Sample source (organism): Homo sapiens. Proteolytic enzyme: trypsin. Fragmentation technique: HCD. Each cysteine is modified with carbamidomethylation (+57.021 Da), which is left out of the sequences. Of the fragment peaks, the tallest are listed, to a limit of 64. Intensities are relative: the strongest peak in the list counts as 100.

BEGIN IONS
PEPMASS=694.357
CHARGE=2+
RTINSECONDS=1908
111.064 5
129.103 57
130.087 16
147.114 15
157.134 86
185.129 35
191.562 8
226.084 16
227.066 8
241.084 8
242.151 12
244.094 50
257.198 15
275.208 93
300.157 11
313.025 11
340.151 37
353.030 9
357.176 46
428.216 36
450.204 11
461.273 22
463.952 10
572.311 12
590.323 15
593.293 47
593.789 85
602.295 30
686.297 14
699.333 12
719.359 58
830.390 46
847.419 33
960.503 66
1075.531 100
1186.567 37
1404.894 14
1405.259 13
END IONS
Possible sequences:
  ALQDLQEEADKK (very strong, 99%)
PTMs: none; Elemental formula: C58H98N16O23; Monoisotopic mass: 1386.6991 Da; Share of listed intensity explained: 84%; Source protein: Cilia- and flagella-associated protein 53 (CFAP53, Q96M91); Location: 317-328; Taxon: Homo sapiens; Precursor neutral mass: 1386.699 Da; Residues whose order the peaks leave open: A1-L2, A9-D10
Identified fragments:
y_9+ 1075.53
y_2+ 275.21
a_2+ 157.13
y_10-NH3++ 593.79
y_8+ 960.50
y_6+ 719.36
y_1-H2O+ 129.10
QD internal 244.09
y_10-H2O++ 593.29
LQD internal 357.18
y_7-NH3+ 830.39
y_10-NH3+ 1186.57
b_4+ 428.22
b_2+ 185.13
y_7+ 847.42
y_10++ 602.30
y_4+ 461.27
y_1-NH3+ 130.09
y_1+ 147.11
y_2-H2O+ 257.20
y_5+ 590.32
LQ internal 242.15
y_5-H2O+ 572.31